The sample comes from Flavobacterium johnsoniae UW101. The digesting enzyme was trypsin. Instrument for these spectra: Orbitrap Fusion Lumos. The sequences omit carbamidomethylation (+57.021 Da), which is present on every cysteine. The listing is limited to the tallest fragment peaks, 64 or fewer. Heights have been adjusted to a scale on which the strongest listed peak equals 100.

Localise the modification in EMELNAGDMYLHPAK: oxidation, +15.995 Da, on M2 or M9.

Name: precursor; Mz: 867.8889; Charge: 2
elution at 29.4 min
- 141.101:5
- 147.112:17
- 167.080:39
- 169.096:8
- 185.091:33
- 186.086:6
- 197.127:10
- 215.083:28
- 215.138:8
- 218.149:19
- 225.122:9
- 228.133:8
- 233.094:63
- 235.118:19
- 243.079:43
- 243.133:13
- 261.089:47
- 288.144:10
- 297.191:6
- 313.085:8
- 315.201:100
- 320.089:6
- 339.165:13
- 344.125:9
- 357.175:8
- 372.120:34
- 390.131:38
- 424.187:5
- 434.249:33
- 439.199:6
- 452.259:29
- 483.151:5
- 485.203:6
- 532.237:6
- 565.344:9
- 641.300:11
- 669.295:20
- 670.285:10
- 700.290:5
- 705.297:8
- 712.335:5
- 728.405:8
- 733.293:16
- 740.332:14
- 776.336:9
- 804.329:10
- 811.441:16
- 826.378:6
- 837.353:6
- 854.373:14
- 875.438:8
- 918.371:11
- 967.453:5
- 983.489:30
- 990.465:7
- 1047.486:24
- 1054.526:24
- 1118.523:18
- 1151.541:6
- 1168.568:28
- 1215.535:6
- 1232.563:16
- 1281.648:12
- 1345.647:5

Modification at M9 explains b2+ at 261.089, b3+ at 390.131 and y9+ at 1047.486; modification at M2 does not. The modification resides on M9; written in full, EMELNAGDM[Oxidation]YLHPAK.

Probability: 99%
Marked peaks:
147.11 y1+
218.15 y2+
315.20 y3+
452.26 y4+
565.34 y5+
728.41 y6+
875.44 y7+
990.47 y8+
1047.49 y9+
1118.52 y10+
1232.56 y11+
1345.65 y12+
261.09 b2+
390.13 b3+
297.19 y3-H2O+
434.25 y4-H2O+
811.44 y7-CH4SO+
983.49 y9-CH4SO+
1054.53 y10-CH4SO+
1168.57 y11-CH4SO+
1215.54 y11-NH3+
1281.65 y12-CH4SO+
243.08 b2-H2O+
372.12 b3-H2O+
485.20 b4-H2O+
670.29 b6-H2O+
233.09 a2+
141.10 internal PA-CO
169.10 internal PA
186.09 internal NA
215.14 internal EL-CO
225.12 internal EL-H2O
228.13 internal LN
235.12 internal HP
243.13 internal EL
320.09 internal GDM[Oxidation]
339.17 internal ELN-H2O
357.18 internal ELN
424.19 internal M[Oxidation]YL
483.15 internal GDM[Oxidation]Y